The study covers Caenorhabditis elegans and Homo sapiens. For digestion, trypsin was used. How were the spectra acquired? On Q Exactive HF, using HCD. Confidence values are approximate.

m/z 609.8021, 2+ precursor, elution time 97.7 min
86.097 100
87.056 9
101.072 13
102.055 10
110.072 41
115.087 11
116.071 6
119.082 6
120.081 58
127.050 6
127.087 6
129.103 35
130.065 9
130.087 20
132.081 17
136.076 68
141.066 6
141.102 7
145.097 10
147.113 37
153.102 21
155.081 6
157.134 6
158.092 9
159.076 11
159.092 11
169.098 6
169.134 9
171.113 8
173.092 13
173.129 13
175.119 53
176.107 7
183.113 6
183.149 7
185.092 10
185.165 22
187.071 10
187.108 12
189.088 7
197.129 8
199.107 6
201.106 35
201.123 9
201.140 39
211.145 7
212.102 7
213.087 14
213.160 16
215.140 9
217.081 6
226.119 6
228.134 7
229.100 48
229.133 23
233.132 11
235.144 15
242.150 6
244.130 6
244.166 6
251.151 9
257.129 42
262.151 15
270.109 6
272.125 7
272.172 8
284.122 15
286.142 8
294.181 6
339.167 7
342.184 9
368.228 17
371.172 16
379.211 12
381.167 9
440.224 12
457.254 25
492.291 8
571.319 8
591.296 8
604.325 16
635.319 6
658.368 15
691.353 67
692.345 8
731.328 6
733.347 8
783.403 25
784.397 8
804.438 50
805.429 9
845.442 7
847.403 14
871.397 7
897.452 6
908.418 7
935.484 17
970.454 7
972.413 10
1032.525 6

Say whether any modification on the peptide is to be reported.
Nope.

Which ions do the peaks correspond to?
immonium L/I at 86.097, y6 at 691.353, immonium F at 120.081, y1 at 175.119, y7 at 804.438, y4 at 457.254, y8 at 935.484, y5 at 604.325, b3 at 284.122, immonium Q at 101.072, y4-NH3 at 440.224, a2 at 159.076, b2 at 187.071, y1-NH3 at 158.092, internal PMI at 342.184, y9 at 1032.525

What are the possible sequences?
ADPMISFPGQR
How sure: very strong

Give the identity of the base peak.
Peak at m/z 86.097, assigned immonium L/I: the immonium ion of leucine or isoleucine.

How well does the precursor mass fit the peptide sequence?
A theoretical m/z of 609.8004 puts the error at +2.8 ppm.

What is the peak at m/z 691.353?
What appears at m/z 691.353 is y6, namely the last 6 residues (SFPGQR), charge 1+.